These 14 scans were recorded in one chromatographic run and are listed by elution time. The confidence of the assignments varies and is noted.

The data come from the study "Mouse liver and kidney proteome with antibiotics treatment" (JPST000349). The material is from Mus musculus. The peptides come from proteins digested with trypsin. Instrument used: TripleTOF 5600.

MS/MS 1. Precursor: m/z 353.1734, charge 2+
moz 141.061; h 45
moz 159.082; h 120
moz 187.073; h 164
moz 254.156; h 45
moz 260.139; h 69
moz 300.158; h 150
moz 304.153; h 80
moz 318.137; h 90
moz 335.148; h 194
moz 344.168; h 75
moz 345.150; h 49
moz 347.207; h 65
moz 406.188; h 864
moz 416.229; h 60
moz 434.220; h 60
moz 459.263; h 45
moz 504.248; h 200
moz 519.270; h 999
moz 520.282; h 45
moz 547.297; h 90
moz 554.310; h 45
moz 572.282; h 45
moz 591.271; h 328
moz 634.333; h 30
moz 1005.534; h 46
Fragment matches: y(4) 406.188, y(5) 519.270, y(5)^2 260.139, precursor-18^2 344.168
Candidate: DALDSGK
Confidence: 0.75

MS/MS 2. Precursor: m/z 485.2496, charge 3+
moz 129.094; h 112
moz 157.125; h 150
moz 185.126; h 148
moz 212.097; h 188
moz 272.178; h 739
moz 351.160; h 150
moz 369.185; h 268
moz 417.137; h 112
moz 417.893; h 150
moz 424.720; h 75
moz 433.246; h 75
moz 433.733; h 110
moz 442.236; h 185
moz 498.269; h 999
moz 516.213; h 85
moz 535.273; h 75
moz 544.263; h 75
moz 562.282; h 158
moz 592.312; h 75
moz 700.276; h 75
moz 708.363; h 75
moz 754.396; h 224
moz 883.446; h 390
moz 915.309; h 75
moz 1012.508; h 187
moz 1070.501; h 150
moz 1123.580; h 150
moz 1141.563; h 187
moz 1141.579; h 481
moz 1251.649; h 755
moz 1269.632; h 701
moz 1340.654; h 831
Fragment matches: y(4) 498.269, y(7) 883.446, y(8) 1012.508, y(9) 1141.563, y(11) 1340.654, b(2) 185.126, b(4) 442.236, y(9)-18^2 562.282
Candidate: LAQEEEQKPEPR
Confidence: 0.99
Monoisotopic mass: 1452.7209 Da | Share of listed intensity explained: 38% | Source protein: Sodium-dependent phosphate transport protein 2A (Slc34a1, Q60825) | Taxon: Mus musculus

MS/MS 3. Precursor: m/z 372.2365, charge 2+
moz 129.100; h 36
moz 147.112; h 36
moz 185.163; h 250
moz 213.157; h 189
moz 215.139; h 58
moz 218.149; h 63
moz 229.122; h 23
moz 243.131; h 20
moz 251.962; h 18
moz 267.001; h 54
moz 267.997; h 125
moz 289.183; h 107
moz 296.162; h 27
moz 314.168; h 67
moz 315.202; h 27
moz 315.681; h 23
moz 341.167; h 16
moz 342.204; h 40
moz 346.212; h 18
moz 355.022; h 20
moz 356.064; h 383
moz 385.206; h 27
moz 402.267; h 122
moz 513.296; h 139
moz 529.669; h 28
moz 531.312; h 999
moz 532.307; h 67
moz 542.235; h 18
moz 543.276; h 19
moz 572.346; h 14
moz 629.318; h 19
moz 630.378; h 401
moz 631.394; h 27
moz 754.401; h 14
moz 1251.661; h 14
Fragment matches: y(1) 147.112, y(2) 218.149, y(3) 289.183, y(4) 402.267, y(5) 531.312, y(6) 630.378, b(2) 213.157, b(3) 342.204, y(1)-18 129.100, y(5)-18 513.296, a(2) 185.163, EI-28 internal 215.139, EI internal 243.131, EIA internal 314.168, EIAA internal 385.206
Candidate: LVEIAAK
Confidence: 0.99
Monoisotopic mass: 742.4589 Da | Share of listed intensity explained: 73%

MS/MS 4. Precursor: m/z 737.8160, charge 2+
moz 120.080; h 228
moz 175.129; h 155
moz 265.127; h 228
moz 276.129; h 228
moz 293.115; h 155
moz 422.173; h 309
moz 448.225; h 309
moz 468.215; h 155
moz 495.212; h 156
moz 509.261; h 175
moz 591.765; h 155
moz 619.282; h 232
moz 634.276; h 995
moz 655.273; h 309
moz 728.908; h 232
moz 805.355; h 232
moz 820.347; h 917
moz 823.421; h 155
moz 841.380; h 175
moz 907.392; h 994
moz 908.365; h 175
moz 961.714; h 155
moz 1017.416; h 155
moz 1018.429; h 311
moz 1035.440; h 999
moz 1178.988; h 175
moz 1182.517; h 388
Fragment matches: y(6) 634.276, y(7) 820.347, y(8) 907.392, y(9) 1035.440, y(10) 1182.517, y(10)^2 591.765, b(2) 293.115, b(5) 655.273, y(9)-17 1018.429, b(3)-18 422.173, imm. F 120.080
Candidate: EYFQSWGESGER
Confidence: 0.90
Monoisotopic mass: 1473.6161 Da | Share of listed intensity explained: 65% | Source protein: Lanosterol 14-alpha demethylase (Cyp51a1, Q8K0C4) | Taxon: Mus musculus

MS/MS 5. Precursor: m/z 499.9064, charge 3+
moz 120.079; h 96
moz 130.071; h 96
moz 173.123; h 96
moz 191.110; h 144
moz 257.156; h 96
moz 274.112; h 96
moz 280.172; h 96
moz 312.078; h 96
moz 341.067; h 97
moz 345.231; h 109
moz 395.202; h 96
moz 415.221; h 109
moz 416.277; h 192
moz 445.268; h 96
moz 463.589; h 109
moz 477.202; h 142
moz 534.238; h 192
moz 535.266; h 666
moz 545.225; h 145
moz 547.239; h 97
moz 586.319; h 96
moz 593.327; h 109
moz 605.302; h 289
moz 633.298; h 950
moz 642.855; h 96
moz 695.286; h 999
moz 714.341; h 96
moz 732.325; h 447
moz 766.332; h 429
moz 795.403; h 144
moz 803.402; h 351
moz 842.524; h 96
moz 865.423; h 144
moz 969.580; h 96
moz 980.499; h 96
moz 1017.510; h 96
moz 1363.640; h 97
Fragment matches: y(4) 535.266, y(5) 695.286, y(6) 766.332, b(4) 534.238, b(5) 633.298, b(7) 803.402, a(5) 605.302, imm. F 120.079
Candidate: DDRFVVAC[+57.0215]SSWR
Confidence: 0.90
Monoisotopic mass: 1496.6830 Da | Share of listed intensity explained: 53% | Source protein: Peroxisomal carnitine O-octanoyltransferase (Crot, Q9DC50) | Taxon: Mus musculus

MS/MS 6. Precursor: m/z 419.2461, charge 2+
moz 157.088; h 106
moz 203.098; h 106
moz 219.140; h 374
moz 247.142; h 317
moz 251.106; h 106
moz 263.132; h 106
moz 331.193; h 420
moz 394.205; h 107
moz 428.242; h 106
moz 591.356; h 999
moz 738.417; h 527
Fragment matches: y(3) 331.193, y(5) 591.356, y(6) 738.417, b(2) 247.142, b(3) 394.205
Candidate: VFFLPSK
Confidence: 0.99
Monoisotopic mass: 836.4796 Da | Share of listed intensity explained: 72%

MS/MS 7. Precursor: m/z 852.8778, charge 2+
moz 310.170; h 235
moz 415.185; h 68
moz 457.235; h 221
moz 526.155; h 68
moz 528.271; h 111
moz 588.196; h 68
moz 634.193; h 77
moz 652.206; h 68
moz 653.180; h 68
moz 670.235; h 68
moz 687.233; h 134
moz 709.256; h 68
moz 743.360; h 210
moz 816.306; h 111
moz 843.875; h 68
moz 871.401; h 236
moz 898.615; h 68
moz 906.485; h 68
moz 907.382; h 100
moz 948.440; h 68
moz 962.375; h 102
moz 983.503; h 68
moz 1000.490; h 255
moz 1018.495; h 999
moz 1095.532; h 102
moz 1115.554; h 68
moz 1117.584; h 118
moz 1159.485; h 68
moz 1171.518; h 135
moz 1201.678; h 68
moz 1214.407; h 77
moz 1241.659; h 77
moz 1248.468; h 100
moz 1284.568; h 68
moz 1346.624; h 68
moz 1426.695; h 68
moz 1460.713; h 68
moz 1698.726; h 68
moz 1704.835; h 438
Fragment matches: y(2) 310.170, y(3) 457.235, y(4) 528.271, y(6) 743.360, y(8) 1018.495, y(9) 1117.584, y(11) 1346.624, b(5) 588.196, b(8) 962.375, y(8)-18 1000.490, b(6)-17 670.235, b(7)-18 816.306, b(10)-18 1159.485, precursor-18^2 843.875
Candidate: DENDNVFQSQAFYK
Confidence: 0.90
Monoisotopic mass: 1703.7427 Da | Share of listed intensity explained: 52%

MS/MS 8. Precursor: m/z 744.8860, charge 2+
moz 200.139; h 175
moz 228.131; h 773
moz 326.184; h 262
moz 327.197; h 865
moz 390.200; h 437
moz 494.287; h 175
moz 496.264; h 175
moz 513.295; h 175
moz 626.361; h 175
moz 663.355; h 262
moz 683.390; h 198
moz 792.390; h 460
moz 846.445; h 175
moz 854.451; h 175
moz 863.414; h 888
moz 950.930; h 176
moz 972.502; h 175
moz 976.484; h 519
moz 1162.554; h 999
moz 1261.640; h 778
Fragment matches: y(3) 390.200, y(7) 863.414, y(8) 976.484, y(9) 1162.554, y(10) 1261.640, b(2) 228.131, b(3) 327.197, b(5) 626.361, b(4)-17 496.264, a(2) 200.139
Candidate: NIVWIAEC[+57.0215]ISQR
Confidence: 0.90
Monoisotopic mass: 1487.7555 Da | Share of listed intensity explained: 72% | Source protein: V-type proton ATPase subunit d 2 (Atp6v0d2, Q80SY3) | Taxon: Mus musculus

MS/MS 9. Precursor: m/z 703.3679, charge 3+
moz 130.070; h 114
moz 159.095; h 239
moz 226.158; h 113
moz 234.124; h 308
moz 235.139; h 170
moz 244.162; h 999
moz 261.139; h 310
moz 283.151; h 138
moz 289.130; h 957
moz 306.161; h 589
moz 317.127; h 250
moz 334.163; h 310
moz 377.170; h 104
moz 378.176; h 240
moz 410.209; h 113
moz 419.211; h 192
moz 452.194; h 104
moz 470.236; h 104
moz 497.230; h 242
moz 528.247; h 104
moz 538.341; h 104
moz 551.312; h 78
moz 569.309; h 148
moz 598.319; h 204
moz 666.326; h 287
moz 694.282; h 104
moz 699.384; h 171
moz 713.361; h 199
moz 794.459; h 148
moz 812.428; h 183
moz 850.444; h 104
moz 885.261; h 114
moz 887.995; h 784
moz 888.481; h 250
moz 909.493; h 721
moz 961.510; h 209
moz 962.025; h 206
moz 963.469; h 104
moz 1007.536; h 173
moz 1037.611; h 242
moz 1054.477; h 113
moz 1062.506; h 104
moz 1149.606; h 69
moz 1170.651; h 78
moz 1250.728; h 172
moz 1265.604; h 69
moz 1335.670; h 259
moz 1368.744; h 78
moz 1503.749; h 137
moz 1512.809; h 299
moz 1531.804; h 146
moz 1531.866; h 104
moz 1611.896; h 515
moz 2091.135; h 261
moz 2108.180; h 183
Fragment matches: y(2) 244.162, y(9) 909.493, y(10) 1037.611, y(13) 1250.728, y(14)^2 699.384, y(15) 1512.809, y(16) 1611.896, y(18)^2 961.510, y(2)-18 226.158, y(5)-18 551.312, a(2) 306.161, FYV internal 410.209, imm. W 159.095
Candidate: WFYVDFGGVKPVGSEPVPK
Confidence: 0.90
Monoisotopic mass: 2107.0779 Da | Share of listed intensity explained: 35% | Source protein: Electrogenic aspartate/glutamate antiporter SLC25A13, mitochondrial (Slc25a13, Q9QXX4) | Taxon: Mus musculus

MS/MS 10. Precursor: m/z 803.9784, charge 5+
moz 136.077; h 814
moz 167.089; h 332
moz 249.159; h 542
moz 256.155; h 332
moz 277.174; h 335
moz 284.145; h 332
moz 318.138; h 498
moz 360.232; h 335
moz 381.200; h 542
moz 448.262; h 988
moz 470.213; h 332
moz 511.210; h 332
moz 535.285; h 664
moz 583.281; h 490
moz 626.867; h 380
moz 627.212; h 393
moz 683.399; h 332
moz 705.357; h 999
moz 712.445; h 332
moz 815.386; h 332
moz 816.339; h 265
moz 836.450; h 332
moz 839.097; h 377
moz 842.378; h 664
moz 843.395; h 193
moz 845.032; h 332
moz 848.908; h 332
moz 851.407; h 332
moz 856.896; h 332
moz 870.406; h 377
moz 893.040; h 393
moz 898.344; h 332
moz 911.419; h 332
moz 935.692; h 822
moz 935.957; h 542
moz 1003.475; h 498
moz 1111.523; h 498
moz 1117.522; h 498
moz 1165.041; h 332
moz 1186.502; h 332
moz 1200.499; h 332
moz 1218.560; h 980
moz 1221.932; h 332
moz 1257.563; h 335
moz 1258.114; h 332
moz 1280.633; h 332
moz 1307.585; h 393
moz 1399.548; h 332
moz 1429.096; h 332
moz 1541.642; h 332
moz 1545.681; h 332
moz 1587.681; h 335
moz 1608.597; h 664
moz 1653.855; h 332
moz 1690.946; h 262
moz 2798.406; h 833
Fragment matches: y(4) 448.262, y(5) 535.285, y(15) 1545.681, y(16)^2 851.407, y(21)^2 1165.041, y(22)^3 815.386, b(8) 1003.475, b(9) 1117.522, b(10) 1218.560, b(21)^3 843.395, b(27)^2 1587.681, y(16)-18^2 842.378, a(2) 249.159, imm. Y 136.077
Candidate: YLTLTHNC[+57.0215]NTPWADNWLVDRGDDEAESHGLSPFGK
Confidence: 0.90
Monoisotopic mass: 4014.8231 Da | Share of listed intensity explained: 31% | Source protein: Dipeptidase 1 (Dpep1, P31428) | Taxon: Mus musculus

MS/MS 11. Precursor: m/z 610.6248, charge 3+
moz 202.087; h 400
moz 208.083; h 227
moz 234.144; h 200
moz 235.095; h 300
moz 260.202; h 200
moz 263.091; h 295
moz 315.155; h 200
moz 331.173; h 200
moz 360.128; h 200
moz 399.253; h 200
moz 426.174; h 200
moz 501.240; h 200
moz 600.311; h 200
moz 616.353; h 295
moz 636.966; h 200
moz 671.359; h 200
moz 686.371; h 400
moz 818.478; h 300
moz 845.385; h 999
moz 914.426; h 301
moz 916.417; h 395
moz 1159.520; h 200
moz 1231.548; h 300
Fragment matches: y(6) 845.385, y(7) 916.417, y(10) 1159.520, b(4) 501.240, b(5) 600.311, b(6) 671.359, b(9) 914.426
Candidate: SNIWVAGDAAC[+57.0215]FYDIK
Confidence: 0.90
Monoisotopic mass: 1828.8454 Da | Share of listed intensity explained: 38%

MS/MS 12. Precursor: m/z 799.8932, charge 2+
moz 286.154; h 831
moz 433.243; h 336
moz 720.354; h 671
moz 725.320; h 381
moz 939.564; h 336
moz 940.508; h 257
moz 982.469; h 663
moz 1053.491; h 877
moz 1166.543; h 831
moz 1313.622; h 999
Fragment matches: y(6) 720.354, y(9) 1053.491, y(10) 1166.543, y(11) 1313.622, b(2) 286.154
Candidate: VWFLAFDGC[+57.0215]NLTR
Confidence: 0.90
Monoisotopic mass: 1597.7711 Da | Share of listed intensity explained: 68%

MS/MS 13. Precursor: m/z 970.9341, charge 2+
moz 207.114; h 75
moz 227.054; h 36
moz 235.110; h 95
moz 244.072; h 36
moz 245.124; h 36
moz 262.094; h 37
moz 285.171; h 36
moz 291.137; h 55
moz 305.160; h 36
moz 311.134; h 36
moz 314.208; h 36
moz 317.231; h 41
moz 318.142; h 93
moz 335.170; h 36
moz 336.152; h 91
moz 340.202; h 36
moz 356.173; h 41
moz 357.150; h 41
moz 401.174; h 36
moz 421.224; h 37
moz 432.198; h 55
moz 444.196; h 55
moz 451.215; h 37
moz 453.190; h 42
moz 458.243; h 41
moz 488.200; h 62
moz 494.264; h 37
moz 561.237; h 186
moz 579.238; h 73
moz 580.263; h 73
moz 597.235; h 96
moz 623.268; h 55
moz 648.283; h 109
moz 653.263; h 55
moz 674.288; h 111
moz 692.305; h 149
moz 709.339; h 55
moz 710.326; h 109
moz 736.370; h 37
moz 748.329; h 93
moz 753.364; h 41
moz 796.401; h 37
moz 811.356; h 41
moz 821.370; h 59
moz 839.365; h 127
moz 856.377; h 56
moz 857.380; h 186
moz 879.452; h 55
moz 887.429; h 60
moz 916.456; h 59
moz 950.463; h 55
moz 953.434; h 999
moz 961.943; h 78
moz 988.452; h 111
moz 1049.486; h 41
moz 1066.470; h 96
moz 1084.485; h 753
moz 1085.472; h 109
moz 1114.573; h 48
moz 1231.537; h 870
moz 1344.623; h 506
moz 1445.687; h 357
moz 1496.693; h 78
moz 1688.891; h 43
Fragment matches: y(4) 580.263, y(6) 856.377, y(7) 953.434, y(8) 1084.485, y(9) 1231.537, y(10) 1344.623, y(11) 1445.687, b(2) 235.110, b(3) 336.152, b(5) 597.235, b(6) 710.326, b(7) 857.380, b(9) 1085.472, y(8)-18 1066.470, b(3)-18 318.142, b(6)-18 692.305, b(7)-18 839.365, a(2) 207.114, precursor-18^2 961.943
Candidate: SFTC[+57.0215]TLFMPFEEFER
Confidence: 0.99
Monoisotopic mass: 1939.8485 Da | Share of listed intensity explained: 67% | Source protein: Kynurenine 3-monooxygenase (Kmo, Q91WN4) | Taxon: Mus musculus

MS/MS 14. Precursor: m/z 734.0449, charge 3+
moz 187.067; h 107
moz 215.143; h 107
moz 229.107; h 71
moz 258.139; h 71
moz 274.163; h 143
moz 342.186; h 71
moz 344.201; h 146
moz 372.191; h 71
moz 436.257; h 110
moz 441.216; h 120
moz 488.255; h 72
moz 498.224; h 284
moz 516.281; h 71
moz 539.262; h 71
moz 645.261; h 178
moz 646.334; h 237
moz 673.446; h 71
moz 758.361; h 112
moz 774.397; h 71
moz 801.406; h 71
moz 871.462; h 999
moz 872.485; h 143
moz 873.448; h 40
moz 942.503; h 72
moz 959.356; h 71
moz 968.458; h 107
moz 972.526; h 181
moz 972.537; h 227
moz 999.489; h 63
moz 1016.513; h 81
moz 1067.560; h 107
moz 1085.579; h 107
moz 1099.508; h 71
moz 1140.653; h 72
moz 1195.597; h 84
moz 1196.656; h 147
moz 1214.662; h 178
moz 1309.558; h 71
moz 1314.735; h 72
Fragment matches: y(7) 774.397, y(8) 871.462, y(9) 972.526, y(10) 1085.579, b(3) 372.191, b(7) 758.361, y(10)-18 1067.560, b(4)-18 441.216, b(5)-18 498.224, b(9)-18 968.458, a(3) 344.201
Candidate: [-17.0265]-QFLSGELEVELTPQGTLAER
Confidence: 0.90
Monoisotopic mass: 2199.1059 Da | Share of listed intensity explained: 45% | Source protein: Succinyl-CoA:3-ketoacid coenzyme A transferase 1, mitochondrial (Oxct1, Q9D0K2) | Taxon: Mus musculus